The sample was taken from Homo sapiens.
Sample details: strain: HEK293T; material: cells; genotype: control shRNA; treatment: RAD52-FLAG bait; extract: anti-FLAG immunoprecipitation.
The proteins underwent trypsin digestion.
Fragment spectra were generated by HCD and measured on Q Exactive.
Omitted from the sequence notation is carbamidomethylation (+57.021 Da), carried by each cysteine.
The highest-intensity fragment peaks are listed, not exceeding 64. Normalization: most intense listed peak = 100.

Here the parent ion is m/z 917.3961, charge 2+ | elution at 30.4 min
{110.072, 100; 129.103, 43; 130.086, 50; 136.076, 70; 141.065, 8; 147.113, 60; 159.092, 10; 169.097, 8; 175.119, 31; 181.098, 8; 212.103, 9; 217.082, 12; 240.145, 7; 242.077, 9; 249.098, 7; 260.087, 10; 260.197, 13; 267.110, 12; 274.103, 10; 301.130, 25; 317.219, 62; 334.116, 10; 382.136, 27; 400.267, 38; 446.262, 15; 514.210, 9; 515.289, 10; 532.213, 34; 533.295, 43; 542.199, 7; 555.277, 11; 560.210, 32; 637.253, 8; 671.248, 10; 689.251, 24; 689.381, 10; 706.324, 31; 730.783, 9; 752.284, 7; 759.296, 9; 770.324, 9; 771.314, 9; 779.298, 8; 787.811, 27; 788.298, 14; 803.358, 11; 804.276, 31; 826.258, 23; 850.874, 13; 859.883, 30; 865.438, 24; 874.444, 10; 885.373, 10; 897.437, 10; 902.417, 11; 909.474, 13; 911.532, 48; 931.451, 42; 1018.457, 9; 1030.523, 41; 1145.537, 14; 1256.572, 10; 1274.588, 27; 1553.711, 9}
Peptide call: not identified